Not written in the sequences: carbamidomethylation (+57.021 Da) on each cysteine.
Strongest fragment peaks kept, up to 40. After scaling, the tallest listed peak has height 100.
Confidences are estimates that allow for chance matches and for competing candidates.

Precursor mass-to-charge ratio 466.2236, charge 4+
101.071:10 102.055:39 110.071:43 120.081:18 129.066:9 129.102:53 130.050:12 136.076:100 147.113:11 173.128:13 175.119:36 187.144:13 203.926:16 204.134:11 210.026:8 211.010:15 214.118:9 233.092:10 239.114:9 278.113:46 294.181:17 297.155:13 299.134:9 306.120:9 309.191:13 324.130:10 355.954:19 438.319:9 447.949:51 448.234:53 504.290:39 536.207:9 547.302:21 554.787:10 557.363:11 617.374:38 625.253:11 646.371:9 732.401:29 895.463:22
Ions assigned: 102.055 -> immonium E | 110.071 -> immonium H | 136.076 -> immonium Y | 175.119 -> y1 | 214.118 -> GGV internal | 239.114 -> HT internal | 306.120 -> b3-H2O | 309.191 -> y5^2+ | 324.130 -> b3 | 448.234 -> y7^2+ | 504.290 -> y4 | 536.207 -> b5-H2O | 554.787 -> y10^2+ | 617.374 -> y5 | 625.253 -> b6 | 732.401 -> y6 | 895.463 -> y7
Assignment: GEHTEAEGGVYDISNKR (99%)
Formula: C77H120N24O30
Theoretical neutral mass: 1860.8602 Da
Bond coverage: 8 of 16

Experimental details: Digestion was done with trypsin. Fragmentation: HCD; instrument: Q Exactive Plus.